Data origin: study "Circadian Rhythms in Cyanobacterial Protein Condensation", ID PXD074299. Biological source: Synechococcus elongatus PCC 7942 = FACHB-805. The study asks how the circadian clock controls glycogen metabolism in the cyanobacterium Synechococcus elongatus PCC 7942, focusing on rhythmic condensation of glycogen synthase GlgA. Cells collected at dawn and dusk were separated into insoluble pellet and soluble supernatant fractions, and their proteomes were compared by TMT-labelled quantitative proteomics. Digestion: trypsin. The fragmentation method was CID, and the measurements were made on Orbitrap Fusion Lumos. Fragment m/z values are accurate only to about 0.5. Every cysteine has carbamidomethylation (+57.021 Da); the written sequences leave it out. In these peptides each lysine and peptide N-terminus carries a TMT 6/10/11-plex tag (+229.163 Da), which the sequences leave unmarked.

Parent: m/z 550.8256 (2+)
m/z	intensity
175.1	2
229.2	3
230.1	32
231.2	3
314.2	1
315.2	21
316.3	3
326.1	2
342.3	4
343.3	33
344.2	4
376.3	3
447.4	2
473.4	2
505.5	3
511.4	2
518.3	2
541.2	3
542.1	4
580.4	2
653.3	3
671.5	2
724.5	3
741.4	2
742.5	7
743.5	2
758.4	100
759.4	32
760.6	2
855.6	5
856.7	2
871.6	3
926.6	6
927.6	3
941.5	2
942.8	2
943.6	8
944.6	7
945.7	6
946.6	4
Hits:
#1 IPACALAR (prob. 0.99)
Mods: only the fixed ones; Molecular formula: C45[13C]4H86N13[15N]O12S; Precursor mass error: -0.8 ppm; Matched intensity: 70%; Backbone bonds with an ion: 6 of 7; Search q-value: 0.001; Measured neutral mass: 1099.637 Da
Matched peaks: 175.1 y1 | 229.2 y2-NH3 | 315.2 a1 | 342.3 y3-NH3 | 343.3 b1 | 511.4 b3 | 542.1 p-H2O^2 | 671.5 b4 | 724.5 b5-H2O | 741.4 y7-NH3 | 742.5 b5 | 743.5 b5+i | 758.4 y7 | 759.4 y7+i | 855.6 b6 | 856.7 b6+i | 926.6 b7 | 927.6 b7+i